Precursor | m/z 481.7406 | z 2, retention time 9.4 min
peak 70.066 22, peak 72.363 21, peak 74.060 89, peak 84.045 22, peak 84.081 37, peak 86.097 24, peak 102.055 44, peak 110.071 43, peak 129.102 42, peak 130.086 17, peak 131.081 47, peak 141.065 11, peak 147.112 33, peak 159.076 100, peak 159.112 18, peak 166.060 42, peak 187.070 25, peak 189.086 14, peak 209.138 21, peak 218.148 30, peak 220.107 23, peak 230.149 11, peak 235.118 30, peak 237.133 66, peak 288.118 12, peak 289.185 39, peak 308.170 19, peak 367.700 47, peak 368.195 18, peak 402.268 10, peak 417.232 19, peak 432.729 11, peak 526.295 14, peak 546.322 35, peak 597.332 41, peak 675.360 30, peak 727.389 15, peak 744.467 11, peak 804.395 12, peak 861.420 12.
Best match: TGEEGSIAAK 0.99
Modifications: none
Chemical formula: C39H67N11O17
Backbone bonds with an ion: 8 of 9
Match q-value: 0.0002
Protein: Putative Nitrite oxidoreductase, cytochrome c containing membrane subunit (NITMOv2_3640, A0A0K2GHE3)
Residues: 402-411
Taxon: Nitrospira moscoviensis
Measured neutral mass: 961.467 Da
Identified fragments:
m/z 74.060: a1
m/z 84.045: immonium E-H2O
m/z 84.081: immonium K-NH3
m/z 86.097: immonium L/I
m/z 102.055: immonium E
m/z 129.102: y1-H2O
m/z 130.086: y1-NH3
m/z 131.081: a2
m/z 141.065: b2-H2O
m/z 147.112: y1
m/z 159.076: b2
m/z 187.070: internal-GE
m/z 218.148: y2
m/z 288.118: b3
m/z 289.185: y3
m/z 402.268: y4
m/z 546.322: y6
m/z 675.360: y7
m/z 861.420: y9

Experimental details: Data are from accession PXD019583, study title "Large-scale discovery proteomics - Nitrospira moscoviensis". Sample species: Nitrospira moscoviensis. Sample details: run type: fraction series; strain: M-1; genome: NZ_CP011801.1; material: cells; medium: NOB mineral salts medium with nitrite; setting: membrane bioreactor, steady state; extract: soluble protein fraction, high pH reversed-phase fractionated; fraction: high pH fraction 2. The digesting enzyme was trypsin. These spectra were measured on Q Exactive.